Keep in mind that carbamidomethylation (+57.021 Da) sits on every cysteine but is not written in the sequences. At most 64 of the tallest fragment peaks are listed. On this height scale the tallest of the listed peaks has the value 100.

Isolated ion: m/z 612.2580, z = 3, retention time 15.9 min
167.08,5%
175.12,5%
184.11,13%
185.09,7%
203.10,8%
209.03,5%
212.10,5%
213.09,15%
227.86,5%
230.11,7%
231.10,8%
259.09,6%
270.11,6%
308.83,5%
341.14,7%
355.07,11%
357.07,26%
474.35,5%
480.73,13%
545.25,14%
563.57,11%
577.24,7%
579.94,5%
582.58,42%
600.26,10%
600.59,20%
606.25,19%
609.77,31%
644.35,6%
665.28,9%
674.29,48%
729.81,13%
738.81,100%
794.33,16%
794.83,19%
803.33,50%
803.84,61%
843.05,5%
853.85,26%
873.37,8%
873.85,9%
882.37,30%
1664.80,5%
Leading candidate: AGTEEEEEEEEQNRR
Estimated confidence: 0.99
Modifications: none
Elemental formula: C70H111N23O35
Backbone bonds with an ion: 9 of 14
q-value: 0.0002
Residues whose order the peaks leave open: E9-R14
Fragment assignments: 175.12 = y1, 203.10 = TE-CO internal, 212.10 = b3-H2O, 213.09 = TE-H2O internal, 230.11 = b3, 231.10 = TE internal, 259.09 = EE internal, 341.14 = b4-H2O, 480.73 = y7++, 545.25 = y8++, 606.25 = precursor-H2O+++, 609.77 = y9++, 674.29 = y10++, 729.81 = y11-H2O++, 738.81 = y11++, 794.33 = y12-H2O++, 794.83 = y12-H2O++ iso1, 803.33 = y12++, 803.84 = y12++ iso1, 853.85 = y13++, 873.85 = y14-NH3++, 882.37 = y14++

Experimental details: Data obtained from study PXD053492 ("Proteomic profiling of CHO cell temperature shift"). The sample was taken from Cricetulus griseus. Conditions of this sample: strain: CHO-K1 (monoclonal antibody producing); material: cells; medium: SFM-II; treatment: temperature shift to 31 °C. Proteins were subjected to digestion with trypsin. Mass spectrometer Orbitrap Eclipse, fragmentation HCD.